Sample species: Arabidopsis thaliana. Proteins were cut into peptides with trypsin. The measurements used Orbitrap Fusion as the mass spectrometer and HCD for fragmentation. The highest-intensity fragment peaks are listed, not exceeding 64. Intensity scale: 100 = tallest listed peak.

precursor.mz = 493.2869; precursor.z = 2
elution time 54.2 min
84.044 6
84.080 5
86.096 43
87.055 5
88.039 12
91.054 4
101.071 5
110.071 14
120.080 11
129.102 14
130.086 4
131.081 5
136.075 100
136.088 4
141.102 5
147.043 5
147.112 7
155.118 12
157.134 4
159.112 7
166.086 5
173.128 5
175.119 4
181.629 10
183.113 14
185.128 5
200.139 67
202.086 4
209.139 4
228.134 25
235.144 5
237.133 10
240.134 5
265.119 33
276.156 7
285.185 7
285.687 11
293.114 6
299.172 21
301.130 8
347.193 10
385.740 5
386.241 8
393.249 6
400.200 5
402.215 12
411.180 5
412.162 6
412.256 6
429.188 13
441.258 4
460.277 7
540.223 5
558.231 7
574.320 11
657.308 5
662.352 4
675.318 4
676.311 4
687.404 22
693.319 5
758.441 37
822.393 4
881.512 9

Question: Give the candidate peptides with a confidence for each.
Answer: NLALNIAEK
Est. probability: 99%

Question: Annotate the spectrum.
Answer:
ion	m/z
imm(E-H2O)	84.044
imm(K-NH3)	84.080
imm(L/I)	86.096
a1	87.055
y1-H2O	129.102
y1-NH3	130.086
y1	147.112
a2	200.139
b2	228.134
y2	276.156
b3	299.172
y3	347.193
b4	412.256
y4	460.277
y5	574.320
y6	687.404
y7	758.441

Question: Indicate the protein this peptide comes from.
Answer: 6-phosphogluconate dehydrogenase, decarboxylating 1, chloroplastic (PGD1, Q9SH69), residues 20 to 28 (other genes whose proteins hold it: 3).

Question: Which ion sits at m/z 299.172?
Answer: The peak at m/z 299.172 belongs to b3, i.e. the first 3 residues (NLA), charge 1+.

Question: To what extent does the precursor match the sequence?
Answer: The theoretical m/z is 493.2875, which gives an error of -1.2 ppm.